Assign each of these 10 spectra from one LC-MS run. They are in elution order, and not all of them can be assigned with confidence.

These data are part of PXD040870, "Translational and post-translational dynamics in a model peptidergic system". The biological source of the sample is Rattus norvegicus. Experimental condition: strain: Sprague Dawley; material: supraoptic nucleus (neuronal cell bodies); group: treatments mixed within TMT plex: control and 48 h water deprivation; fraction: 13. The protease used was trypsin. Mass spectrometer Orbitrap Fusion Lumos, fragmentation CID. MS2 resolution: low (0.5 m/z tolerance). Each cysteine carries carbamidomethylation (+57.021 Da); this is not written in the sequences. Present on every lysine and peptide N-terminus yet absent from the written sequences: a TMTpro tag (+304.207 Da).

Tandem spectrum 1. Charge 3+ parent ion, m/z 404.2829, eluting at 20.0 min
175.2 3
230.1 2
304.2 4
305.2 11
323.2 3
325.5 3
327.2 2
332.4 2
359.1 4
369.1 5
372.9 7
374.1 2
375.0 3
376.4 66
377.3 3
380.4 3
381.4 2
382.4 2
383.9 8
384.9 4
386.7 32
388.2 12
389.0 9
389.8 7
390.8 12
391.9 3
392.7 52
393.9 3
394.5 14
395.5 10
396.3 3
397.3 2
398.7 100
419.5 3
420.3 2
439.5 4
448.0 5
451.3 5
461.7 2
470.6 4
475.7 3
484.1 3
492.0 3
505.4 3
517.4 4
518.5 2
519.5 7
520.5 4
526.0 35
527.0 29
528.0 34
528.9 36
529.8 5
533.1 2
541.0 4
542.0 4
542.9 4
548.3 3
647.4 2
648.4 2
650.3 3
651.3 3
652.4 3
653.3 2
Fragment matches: -
Candidate peptides: unassigned

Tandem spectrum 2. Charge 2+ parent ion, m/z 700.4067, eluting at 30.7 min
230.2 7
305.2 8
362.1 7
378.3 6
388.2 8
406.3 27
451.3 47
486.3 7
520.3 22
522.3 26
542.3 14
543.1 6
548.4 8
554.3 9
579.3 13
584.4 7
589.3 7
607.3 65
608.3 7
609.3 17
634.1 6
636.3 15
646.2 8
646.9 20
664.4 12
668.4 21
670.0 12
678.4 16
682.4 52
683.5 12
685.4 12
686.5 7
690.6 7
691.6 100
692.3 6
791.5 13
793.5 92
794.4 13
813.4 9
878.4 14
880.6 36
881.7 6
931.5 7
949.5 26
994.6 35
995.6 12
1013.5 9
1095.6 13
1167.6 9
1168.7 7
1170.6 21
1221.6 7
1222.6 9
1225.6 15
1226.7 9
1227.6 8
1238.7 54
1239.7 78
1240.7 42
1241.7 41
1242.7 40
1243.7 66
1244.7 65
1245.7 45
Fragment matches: 451.3 [y1] | 522.3 [y2] | 609.3 [y3] | 793.5 [y5] | 880.6 [y6] | 994.6 [y7] | 406.3 [b1] | 520.3 [b2] | 607.3 [b3] | 791.5 [b5] | 878.4 [b6] | 949.5 [b7] | 678.4 [y4-H2O] | 388.2 [y5-H2O^2] | 589.3 [b3-H2O] | 931.5 [b7-H2O] | 378.3 [a1] | 579.3 [a3] | 691.6 [precursor-H2O^2] | 608.3 [b3 M+1] | 794.4 [y5 M+1] | 881.7 [y6 M+1] | 995.6 [y7 M+1]
Candidate peptides:
- TNSPSSAK, probability 99%
Share of listed intensity explained: 43%; Bonds covered: 6 of 7; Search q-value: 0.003

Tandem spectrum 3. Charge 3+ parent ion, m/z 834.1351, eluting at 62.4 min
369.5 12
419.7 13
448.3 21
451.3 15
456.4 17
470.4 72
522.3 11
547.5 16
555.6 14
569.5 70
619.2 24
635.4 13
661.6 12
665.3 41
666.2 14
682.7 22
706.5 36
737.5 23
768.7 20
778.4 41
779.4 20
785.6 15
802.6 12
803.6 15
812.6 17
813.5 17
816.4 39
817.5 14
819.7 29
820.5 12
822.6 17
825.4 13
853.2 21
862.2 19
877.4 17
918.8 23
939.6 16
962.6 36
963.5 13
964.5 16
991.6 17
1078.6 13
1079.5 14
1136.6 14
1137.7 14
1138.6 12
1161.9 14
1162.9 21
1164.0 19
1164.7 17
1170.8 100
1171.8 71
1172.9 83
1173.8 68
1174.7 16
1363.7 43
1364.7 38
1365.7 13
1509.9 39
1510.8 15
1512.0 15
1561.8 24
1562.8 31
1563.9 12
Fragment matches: 665.3 [y6] | 778.4 [y7] | 877.4 [y8] | 964.5 [y9] | 1078.6 [y10] | 1363.7 [y13] | 682.7 [y13^2] | 1561.8 [y15] | 737.5 [b1] | 369.5 [b1^2] | 419.7 [b2^2] | 939.6 [b3] | 470.4 [b3^2] | 569.5 [b5^2] | 661.6 [b7^2] | 812.6 [b10^2] | 862.2 [b11^2] | 918.8 [b12^2] | 803.6 [b10-H2O^2] | 853.2 [b11-H2O^2] | 666.2 [y6 M+1] | 779.4 [y7 M+1] | 1364.7 [y13 M+1]
Candidate peptides:
- KTTPTPSTNSVLSTSTNR, probability 99%
Share of listed intensity explained: 37%; Bonds covered: 10 of 17; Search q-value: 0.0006

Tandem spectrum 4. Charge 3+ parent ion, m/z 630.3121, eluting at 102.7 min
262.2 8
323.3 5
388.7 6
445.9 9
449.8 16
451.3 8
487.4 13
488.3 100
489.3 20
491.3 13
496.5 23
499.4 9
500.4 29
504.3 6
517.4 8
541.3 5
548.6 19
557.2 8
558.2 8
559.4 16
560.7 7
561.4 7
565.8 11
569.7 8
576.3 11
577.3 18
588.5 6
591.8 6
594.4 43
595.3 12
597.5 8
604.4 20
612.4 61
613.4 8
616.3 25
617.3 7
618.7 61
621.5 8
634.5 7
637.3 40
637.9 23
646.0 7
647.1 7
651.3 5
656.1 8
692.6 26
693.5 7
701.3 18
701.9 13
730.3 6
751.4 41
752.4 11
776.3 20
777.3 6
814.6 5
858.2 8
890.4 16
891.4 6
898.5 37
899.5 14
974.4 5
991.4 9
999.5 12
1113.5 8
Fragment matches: 262.2 [y2] | 488.3 [y4] | 616.3 [y5] | 776.3 [y6] | 388.7 [y6^2] | 890.4 [y7] | 445.9 [y7^2] | 991.4 [y8] | 496.5 [y8^2] | 569.7 [y9^2] | 604.4 [b3] | 751.4 [b4] | 898.5 [b5] | 999.5 [b6] | 500.4 [b6^2] | 1113.5 [b7] | 557.2 [b7^2] | 637.3 [b8^2] | 814.6 [b11^2] | 858.2 [b12^2] | 974.4 [y8-NH3] | 491.3 [b6-H2O^2] | 576.3 [a3] | 617.3 [y5 M+1] | 752.4 [b4 M+1] | 777.3 [y6 M+1] | 891.4 [y7 M+1] | 899.5 [b5 M+1]
Candidate peptides:
- LADFFTNCQPESR, probability 99%
Share of listed intensity explained: 49%; Bonds covered: 9 of 12; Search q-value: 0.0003

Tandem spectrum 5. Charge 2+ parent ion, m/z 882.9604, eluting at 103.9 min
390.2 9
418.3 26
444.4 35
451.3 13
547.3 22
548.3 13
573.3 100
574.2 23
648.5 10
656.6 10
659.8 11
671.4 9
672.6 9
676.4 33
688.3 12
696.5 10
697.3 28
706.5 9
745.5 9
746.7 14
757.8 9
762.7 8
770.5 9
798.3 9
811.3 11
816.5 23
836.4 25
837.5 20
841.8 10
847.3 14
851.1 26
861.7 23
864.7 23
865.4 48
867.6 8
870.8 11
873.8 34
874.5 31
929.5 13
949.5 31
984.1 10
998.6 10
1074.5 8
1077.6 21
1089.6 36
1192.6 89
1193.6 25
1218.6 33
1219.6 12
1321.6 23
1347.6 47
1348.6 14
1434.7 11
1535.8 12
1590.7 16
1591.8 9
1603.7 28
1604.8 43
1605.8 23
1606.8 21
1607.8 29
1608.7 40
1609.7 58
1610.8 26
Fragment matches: 444.4 [y4] | 573.3 [y5] | 688.3 [y6] | 816.5 [y7] | 929.5 [y8] | 1089.6 [y9] | 1218.6 [y10] | 1347.6 [y11] | 418.3 [b1] | 547.3 [b2] | 676.4 [b3] | 836.4 [b4] | 949.5 [b5] | 1077.6 [b6] | 1192.6 [b7] | 1321.6 [b8] | 1434.7 [b9] | 1590.7 [b11] | 671.4 [y6-NH3] | 648.5 [a3] | 873.8 [precursor-H2O^2] | 574.2 [y5 M+1] | 1193.6 [b7 M+1] | 1219.6 [y10 M+1] | 1348.6 [y11 M+1] | 1591.8 [b11 M+1]
Candidate peptides:
- LEECIQDELGVR, probability 99%
Share of listed intensity explained: 51%; Bonds covered: 10 of 11; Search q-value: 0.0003

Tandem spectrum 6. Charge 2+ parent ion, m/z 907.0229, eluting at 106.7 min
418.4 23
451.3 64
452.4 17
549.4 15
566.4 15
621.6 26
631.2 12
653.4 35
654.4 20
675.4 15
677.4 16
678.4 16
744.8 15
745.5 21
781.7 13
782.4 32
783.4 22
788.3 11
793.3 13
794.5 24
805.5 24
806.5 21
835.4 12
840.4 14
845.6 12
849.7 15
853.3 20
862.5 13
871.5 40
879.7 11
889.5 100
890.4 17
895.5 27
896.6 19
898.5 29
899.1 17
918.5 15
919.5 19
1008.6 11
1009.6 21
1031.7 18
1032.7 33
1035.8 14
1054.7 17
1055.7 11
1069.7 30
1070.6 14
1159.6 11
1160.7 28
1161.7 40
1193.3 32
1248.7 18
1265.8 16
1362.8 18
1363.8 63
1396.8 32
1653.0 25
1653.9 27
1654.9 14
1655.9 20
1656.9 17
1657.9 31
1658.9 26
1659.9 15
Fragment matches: 451.3 [y1] | 566.4 [y2] | 653.4 [y3] | 782.4 [y4] | 895.5 [y5] | 1008.6 [y6] | 418.4 [b1] | 549.4 [b2] | 677.4 [b3] | 805.5 [b4] | 918.5 [b5] | 1031.7 [b6] | 1160.7 [b7] | 1362.8 [b9] | 452.4 [y1 M+1] | 654.4 [y3 M+1] | 896.6 [y5 M+1]
Candidate peptides:
- LMQQLLESDK, probability 99%
Share of listed intensity explained: 27%; Bonds covered: 9 of 9; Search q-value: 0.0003

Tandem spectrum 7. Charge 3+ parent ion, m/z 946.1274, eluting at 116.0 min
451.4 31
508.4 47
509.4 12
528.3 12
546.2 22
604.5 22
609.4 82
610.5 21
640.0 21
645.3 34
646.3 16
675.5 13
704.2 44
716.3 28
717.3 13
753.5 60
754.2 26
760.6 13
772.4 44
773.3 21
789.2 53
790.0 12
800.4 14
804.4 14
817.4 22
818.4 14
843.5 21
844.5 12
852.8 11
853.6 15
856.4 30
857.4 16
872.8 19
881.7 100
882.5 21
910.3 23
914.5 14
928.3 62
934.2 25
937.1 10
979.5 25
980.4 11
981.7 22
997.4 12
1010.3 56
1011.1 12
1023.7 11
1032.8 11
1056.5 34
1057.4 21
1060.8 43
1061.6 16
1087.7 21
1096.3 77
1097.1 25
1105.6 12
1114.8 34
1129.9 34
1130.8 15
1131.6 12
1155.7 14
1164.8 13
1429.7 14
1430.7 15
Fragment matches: -
Candidate peptides: no reliable match

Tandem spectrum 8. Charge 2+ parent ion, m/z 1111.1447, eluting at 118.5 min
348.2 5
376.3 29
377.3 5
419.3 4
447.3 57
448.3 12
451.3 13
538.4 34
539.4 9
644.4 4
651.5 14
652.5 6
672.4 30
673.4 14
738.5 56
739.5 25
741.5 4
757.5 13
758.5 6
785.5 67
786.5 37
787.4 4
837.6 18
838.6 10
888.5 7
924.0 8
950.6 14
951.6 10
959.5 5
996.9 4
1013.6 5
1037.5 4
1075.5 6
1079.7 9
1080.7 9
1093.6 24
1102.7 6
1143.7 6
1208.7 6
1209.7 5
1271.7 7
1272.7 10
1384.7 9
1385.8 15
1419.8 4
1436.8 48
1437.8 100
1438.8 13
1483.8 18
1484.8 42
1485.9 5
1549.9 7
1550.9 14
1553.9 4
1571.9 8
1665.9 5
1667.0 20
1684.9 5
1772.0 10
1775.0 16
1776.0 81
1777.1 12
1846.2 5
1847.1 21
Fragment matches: 451.3 [y1] | 538.4 [y2] | 651.5 [y3] | 738.5 [y4] | 837.6 [y5] | 950.6 [y6] | 1079.7 [y7] | 1208.7 [y8] | 1436.8 [y10] | 1549.9 [y11] | 1775.0 [y13] | 1846.2 [y14] | 924.0 [y14^2] | 376.3 [b1] | 447.3 [b2] | 672.4 [b4] | 785.5 [b5] | 1013.6 [b7] | 1271.7 [b9] | 1384.7 [b10] | 1483.8 [b11] | 1419.8 [y10-NH3] | 1553.9 [b12-NH3] | 1665.9 [b13-H2O] | 1667.0 [b13-NH3] | 348.2 [a1] | 419.3 [a2] | 644.4 [a4] | 757.5 [a5] | 377.3 [b1 M+1] | 448.3 [b2 M+1] | 539.4 [y2 M+1] | 652.5 [y3 M+1] | 673.4 [b4 M+1] | 739.5 [y4 M+1] | 786.5 [b5 M+1] | 838.6 [y5 M+1] | 951.6 [y6 M+1] | 1209.7 [y8 M+1]
Candidate peptides:
- AAPQLPMEELVSLSK, probability 99%
Share of listed intensity explained: 61%; Bonds covered: 12 of 14; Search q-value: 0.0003

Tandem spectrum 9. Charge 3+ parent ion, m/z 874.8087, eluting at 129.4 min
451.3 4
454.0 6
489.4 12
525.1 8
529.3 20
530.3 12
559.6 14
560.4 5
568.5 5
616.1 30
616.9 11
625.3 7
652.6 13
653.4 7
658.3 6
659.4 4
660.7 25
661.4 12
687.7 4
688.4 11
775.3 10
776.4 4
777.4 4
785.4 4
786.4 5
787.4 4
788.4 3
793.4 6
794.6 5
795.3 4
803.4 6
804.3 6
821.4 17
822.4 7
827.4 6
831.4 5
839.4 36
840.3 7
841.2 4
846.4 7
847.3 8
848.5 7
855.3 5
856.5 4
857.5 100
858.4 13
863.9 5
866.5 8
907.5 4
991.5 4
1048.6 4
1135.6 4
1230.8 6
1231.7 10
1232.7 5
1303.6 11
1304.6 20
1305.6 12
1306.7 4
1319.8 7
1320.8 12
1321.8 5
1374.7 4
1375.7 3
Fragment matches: 529.3 [y5] | 658.3 [y6] | 991.5 [y9] | 1303.6 [y13] | 652.6 [y13^2] | 1374.7 [y14] | 793.4 [b4] | 489.4 [b6^2] | 1048.6 [b7] | 1319.8 [b10] | 1230.8 [b9-H2O] | 1375.7 [y14 M+1]
Candidate peptides:
- EVFLLAASIAPAGSGFEEPGTVR, probability 90%
Share of listed intensity explained: 16%; Bonds covered: 8 of 22; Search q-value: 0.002

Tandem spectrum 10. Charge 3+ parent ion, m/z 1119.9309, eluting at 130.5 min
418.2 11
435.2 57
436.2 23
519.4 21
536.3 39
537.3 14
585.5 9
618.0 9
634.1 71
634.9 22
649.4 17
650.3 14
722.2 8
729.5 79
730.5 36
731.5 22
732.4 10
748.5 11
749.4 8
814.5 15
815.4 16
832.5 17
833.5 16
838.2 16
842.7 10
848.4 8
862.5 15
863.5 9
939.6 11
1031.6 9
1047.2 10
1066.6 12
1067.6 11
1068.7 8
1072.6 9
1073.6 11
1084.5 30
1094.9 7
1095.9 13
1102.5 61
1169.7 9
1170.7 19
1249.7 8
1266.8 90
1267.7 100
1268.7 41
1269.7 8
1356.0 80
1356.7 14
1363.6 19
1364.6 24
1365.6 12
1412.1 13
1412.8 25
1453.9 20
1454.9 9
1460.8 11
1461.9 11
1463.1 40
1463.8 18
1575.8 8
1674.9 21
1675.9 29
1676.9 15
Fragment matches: 435.2 [y3] | 536.3 [y4] | 649.4 [y5] | 748.5 [y6] | 862.5 [y7] | 1072.6 [y9] | 1169.7 [y10] | 585.5 [y10^2] | 1266.8 [y11] | 634.1 [y11^2] | 842.7 [y14^2] | 519.4 [b2] | 729.5 [b4] | 939.6 [b6] | 1460.8 [b10] | 1575.8 [b11] | 1674.9 [b12] | 1094.9 [b16^2] | 418.2 [y3-NH3] | 1249.7 [y11-NH3] | 537.3 [y4 M+1] | 730.5 [b4 M+1] | 863.5 [y7 M+1] | 1461.9 [b10 M+1]
Candidate peptides:
- TLPIPLQETYDVCEQPPPLNVLTPYR, probability 99%
Share of listed intensity explained: 41%; Bonds covered: 14 of 25; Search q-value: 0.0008